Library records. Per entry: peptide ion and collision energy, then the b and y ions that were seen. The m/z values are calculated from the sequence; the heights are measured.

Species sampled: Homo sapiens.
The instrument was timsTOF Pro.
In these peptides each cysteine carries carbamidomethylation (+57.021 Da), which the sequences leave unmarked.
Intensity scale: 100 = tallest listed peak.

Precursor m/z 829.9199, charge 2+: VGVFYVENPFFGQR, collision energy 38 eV
256.1656	35	b3
360.1990	23	y3
403.2340	44	b4
507.2674	35	y4
566.2973	73	b5
654.3358	51	y5
665.3657	28	b6
751.3886	93	y6
794.4083	27	b7
865.4315	63	y7
908.4512	22	b8
994.4741	97	y8
1093.5425	100	y9
1152.5724	18	b10
1256.6058	16	y10
1403.6743	30	y11

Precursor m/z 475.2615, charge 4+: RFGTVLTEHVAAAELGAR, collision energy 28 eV
246.1561	93	y2
303.1775	54	y3
304.1768	59	b2
344.1928	47	y7^2+
388.2267	38	b7^2+
416.2616	81	y4
462.2459	36	b4
497.7751	69	y10^2+
521.2775	45	b9^2+
545.3042	37	y5
561.3143	27	b5
562.2964	42	y11^2+
570.8116	47	b10^2+
606.3302	100	b11^2+
612.8202	79	y12^2+
616.3413	56	y6
641.8488	34	b12^2+
674.3984	36	b6
677.3673	30	b13^2+
687.3784	40	y7
741.8886	41	b14^2+
758.4155	55	y8
775.4461	27	b7
857.4839	53	y9
904.4887	45	b8
1041.5476	27	b9

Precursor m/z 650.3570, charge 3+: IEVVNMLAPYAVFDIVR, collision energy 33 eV
243.1339	64	b2
342.2024	57	b3
387.2714	55	y3
491.7715	53	y8^2+
502.2984	78	y4
555.3137	47	b5
649.3668	78	y5
686.3542	37	b6
748.4352	71	y6
799.4382	55	b7
819.4723	100	y7
870.4753	50	b8
982.5356	42	y8
1079.5884	32	y9

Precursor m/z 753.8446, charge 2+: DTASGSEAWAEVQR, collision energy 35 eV
303.1775	46	y2
432.1725	82	b5
519.2045	84	b6
531.2885	71	y4
602.3256	94	y5
648.2471	50	b7
719.2842	85	b8
788.4050	70	y6
859.4421	25	y7
988.4847	100	y8
1075.5167	59	y9
1132.5382	79	y10
1219.5702	45	y11

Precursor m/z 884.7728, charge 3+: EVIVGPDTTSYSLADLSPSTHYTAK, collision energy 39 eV
229.1183	37	b2
342.2024	35	b3
441.2708	57	b4
452.7298	33	y8^2+
482.2609	56	y4
498.2922	31	b5
619.3198	22	y5
645.8199	38	y12^2+
720.3675	23	y6
745.8779	56	y14^2+
807.3995	29	y7
811.4196	26	b8
870.9256	44	y16^2+
904.4523	100	y8
921.4494	18	y17^2+
971.9733	44	y18^2+
991.4843	31	y9
999.4993	15	b10
1029.4867	20	y19^2+
1078.0132	32	y20^2+
1104.5684	24	y10
1106.5238	77	y21^2+
1156.0581	41	y22^2+
1212.6001	34	y23^2+
1218.0842	18	b23^2+
1219.5953	20	y11
1249.5947	25	b12
1262.1343	47	y24^2+
1290.6324	30	y12
1403.7166	14	y13
1433.7158	13	b14
1490.7485	17	y14
1653.8119	25	y15

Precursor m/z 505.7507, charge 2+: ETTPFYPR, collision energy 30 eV
272.1717	21	y2
435.2350	40	y3
576.2664	8	b5
582.3035	47	y4
679.3562	100	y5
780.4039	13	y6
881.4516	11	y7

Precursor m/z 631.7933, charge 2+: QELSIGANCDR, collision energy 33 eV
371.1925	20	b3
458.2245	26	b4
564.2195	32	y4
635.2566	36	y5
692.2781	100	y6
805.3621	13	y7
892.3942	14	y8
1005.4782	48	y9

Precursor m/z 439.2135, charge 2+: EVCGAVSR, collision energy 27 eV
361.2194	43	y3
389.1489	22	b3
432.2565	29	y4
489.2780	100	y5
649.3086	22	y6
748.3770	25	y7

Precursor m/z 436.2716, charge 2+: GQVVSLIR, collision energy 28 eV
288.2030	14	y2
401.2871	18	y3
488.3191	50	y4
587.3875	100	y5
686.4559	81	y6

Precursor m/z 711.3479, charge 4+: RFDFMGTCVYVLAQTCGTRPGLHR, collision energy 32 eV
419.2037	22	b3
447.2568	31	y8^2+
508.2099	52	b8^2+
557.7441	38	b9^2+
566.2722	24	b4
577.7960	74	y10^2+
639.2758	39	b10^2+
641.8253	47	y11^2+
677.3439	35	y12^2+
697.3126	47	b5
733.8859	63	y13^2+
754.3341	65	b6
783.4201	63	y14^2+
855.3818	34	b7
864.9518	100	y15^2+
893.5064	12	y8
914.4860	62	y16^2+
1015.4124	37	b8
1073.5359	25	y19^2+
1114.4808	54	b9
1277.5442	37	b10
1376.6125	4	b11